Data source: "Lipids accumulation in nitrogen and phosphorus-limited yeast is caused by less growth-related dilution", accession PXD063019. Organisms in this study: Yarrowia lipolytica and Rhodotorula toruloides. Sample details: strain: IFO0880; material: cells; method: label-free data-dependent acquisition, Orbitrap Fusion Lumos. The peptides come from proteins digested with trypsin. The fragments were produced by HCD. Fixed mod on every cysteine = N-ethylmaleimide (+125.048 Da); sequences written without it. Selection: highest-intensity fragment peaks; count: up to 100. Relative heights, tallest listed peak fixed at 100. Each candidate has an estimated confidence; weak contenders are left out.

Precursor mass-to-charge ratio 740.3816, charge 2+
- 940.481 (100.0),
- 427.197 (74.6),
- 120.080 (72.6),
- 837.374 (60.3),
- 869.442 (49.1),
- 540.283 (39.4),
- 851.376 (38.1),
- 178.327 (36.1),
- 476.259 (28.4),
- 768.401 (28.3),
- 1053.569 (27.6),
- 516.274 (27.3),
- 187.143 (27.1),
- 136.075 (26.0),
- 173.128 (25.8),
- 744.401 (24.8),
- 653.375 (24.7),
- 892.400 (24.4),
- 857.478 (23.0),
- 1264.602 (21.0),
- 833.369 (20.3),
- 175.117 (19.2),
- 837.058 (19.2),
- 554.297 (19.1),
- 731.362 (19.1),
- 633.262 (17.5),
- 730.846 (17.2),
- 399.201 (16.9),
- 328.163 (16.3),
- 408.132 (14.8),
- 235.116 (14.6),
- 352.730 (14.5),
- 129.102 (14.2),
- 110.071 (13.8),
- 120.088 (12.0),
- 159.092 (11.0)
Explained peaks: {"y1 +R": 175.117, "y4 +HEL": 554.297, "y5 +V": 653.375, "y6 +D": 768.401, "y7 +T": 869.442, "y8 +A": 940.481, "y9 +L": 1053.569, "b4": 427.197, "b5 +L": 540.283, "a3": 328.163, "a4": 399.201, "immonium H": 110.071, "immonium F": 120.080}
Best candidate: (pyro)-QPFALATDVHELR
ID confidence: 0.99
Theoretical neutral mass: 1478.7518 Da; Precursor error: -2.1 ppm; Matched intensity: 48%; Backbone bonds with an ion: 7 of 12; Stretches of unproven order: Q1-A4, H10-L12